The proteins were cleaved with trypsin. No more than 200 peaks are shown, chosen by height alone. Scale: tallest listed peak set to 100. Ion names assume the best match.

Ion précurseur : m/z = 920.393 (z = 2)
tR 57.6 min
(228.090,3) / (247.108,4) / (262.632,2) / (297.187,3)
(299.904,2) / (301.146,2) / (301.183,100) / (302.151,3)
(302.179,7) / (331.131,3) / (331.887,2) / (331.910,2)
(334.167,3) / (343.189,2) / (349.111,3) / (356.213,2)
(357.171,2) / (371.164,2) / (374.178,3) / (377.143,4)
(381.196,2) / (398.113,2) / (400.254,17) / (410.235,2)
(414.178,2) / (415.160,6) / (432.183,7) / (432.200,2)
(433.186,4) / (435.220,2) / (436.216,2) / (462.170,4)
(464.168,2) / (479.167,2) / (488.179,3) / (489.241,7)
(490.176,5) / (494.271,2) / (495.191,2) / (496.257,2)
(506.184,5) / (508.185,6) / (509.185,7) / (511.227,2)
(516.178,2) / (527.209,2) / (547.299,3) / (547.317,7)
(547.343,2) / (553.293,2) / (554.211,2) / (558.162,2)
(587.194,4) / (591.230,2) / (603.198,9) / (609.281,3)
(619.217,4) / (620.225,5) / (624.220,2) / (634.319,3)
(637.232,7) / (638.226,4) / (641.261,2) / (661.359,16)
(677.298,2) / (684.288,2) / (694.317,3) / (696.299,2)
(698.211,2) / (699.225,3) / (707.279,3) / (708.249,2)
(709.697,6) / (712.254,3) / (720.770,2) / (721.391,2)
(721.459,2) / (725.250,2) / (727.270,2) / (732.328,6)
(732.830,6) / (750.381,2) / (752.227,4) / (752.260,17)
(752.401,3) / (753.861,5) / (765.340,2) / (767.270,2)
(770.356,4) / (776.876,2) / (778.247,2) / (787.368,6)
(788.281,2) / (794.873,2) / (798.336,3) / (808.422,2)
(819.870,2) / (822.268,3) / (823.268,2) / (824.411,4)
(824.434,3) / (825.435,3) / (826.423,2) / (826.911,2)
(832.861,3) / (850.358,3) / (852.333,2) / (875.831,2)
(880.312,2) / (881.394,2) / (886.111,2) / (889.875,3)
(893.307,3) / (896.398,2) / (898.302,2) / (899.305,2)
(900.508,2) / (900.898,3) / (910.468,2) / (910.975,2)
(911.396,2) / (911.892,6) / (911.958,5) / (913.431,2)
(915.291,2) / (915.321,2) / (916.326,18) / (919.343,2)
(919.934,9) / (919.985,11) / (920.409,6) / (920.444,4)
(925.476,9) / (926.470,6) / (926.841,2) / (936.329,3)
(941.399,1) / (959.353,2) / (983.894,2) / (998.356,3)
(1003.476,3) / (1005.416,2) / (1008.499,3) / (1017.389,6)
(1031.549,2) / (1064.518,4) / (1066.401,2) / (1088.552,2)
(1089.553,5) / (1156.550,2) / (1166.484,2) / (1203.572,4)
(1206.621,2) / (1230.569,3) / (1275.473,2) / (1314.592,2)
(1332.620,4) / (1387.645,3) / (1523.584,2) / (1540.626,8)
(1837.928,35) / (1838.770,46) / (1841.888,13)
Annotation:
ion	m/z
y3	301.183
b4	377.143
y4	400.254
b5-H2O	490.176
b5	508.185
EDYT internal	509.185
y5	547.317
b6-H2O	619.217
b6	637.232
y6	661.359
y12²⁺	732.328
y12²⁺ iso1	732.830
b7	752.260
y7	824.434
y7 iso1	825.435
y14-NH3²⁺	832.861
parent-H2O²⁺	911.396
parent-NH3²⁺	911.892
b8	915.321
y8	925.476
b9-H2O	998.356
y9	1088.552
y10	1203.572
b11-H2O	1275.473
y11-H2O	1314.592
y11	1332.620
Proposed sequence: GTSMMEDYTYNFVPGK
Assignment confidence: high, 99%
Also possible: none in contention
Molecular formula: C81H118N18O27S2
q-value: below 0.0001
Precursor neutral mass: 1838.771 Da